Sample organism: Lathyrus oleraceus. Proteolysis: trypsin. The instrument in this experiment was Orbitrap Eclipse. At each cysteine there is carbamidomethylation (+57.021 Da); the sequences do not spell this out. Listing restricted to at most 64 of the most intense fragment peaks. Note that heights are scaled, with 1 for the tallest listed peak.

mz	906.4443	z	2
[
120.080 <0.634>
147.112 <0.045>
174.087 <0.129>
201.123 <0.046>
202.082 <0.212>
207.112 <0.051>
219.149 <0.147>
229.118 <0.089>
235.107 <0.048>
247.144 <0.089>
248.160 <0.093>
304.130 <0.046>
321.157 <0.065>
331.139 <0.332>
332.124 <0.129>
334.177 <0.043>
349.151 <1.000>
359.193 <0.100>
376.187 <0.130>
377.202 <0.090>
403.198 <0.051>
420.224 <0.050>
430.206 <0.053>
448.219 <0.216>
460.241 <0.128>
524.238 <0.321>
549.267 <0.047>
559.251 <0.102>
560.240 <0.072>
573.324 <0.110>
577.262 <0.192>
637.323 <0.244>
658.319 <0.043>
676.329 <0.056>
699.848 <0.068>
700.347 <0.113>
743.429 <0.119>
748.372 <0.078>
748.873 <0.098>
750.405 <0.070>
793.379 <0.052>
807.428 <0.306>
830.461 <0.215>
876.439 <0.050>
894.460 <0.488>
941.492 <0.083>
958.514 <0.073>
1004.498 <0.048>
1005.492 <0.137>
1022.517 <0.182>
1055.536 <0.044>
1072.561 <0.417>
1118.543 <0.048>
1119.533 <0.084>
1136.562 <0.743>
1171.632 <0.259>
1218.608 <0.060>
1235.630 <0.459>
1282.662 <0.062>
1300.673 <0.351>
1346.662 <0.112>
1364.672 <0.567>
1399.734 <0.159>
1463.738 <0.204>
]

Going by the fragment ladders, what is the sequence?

The precursor is at m/z 906.4443, its charge is 2+, and its neutral mass is 1810.874 Da.

Take water plus a proton (19.018) as the start and read the y series from the C-terminus:
y1 147.112: +128.094 = K
y2 248.160: +101.048 = T
y3 377.202: +129.042 = E
y4 524.238: +147.036 = M(+15.99)
y5 637.323: +113.085 = L/I
y6 750.405: +113.082 = L/I
y7 807.428: +57.023 = G
y8 894.460: +87.032 = S
y9 1022.517: +128.057 = Q
y10 1136.562: +114.045 = N
y11 1235.630: +99.068 = V
y12 1364.672: +129.042 = E
y13 1463.738: +99.066 = V
Mass difference, last y ion to MH+: 348.14 = an unassigned stretch

b ions: N-terminus first, starting mass one proton (1.007):
b2 202.082: +201.075 = a gap (could be N + S, in either order)
b3 349.151: +147.069 = F
b4 448.219: +99.068 = V
b5 577.262: +129.043 = E
b6 676.329: +99.067 = V

These steps get as far as [201.075]FVEVNQSGLLM(+15.99)ETK, leaving the gaps open. L = Leu or Ile.

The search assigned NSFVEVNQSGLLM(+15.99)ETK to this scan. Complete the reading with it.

NS accounts for the 201.075 gap (calc. 201.075).
The whole peptide comes to 1810.877 Da, against 1810.874 measured.

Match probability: 0.99
Ions assigned: 349.151 is b3; 1136.562 is y10; 120.080 is imm F; 1364.672 is y12; 894.460 is y8; 1235.630 is y11; 1072.561 is y10-CH4SO; 1300.673 is y12-CH4SO; 331.139 is b3-H2O; 524.238 is y4; 807.428 is y7; 1171.632 is y11-CH4SO; 637.323 is y5; 448.219 is b4; 830.461 is y8-CH4SO; 202.082 is b2; 1463.738 is y13; 577.262 is b5; 1022.517 is y9; 1399.734 is y13-CH4SO; 219.149 is internal-FV-CO; 1005.492 is y9-NH3; 376.187 is internal-FVE; 174.087 is a2; 332.124 is b3-NH3; 460.241 is y4-CH4SO; 743.429 is y7-CH4SO; 1346.662 is y12-H2O; 573.324 is y5-CH4SO; 559.251 is b5-H2O; 359.193 is y3-H2O; 248.160 is y2; 377.202 is y3; 247.144 is internal-FV; 229.118 is internal-VE; 1119.533 is y10-NH3; 958.514 is y9-CH4SO; 560.240 is b5-NH3; 750.405 is y6; 321.157 is a3; 1218.608 is y11-NH3; 676.329 is b6; 430.206 is b4-H2O; 207.112 is internal-SF-CO; 420.224 is a4; 1118.543 is y10-H2O; 235.107 is internal-SF; 1004.498 is y9-H2O; 549.267 is a5; 201.123 is internal-VE-CO; 147.112 is y1; 658.319 is b6-H2O; 334.177 is internal-SFV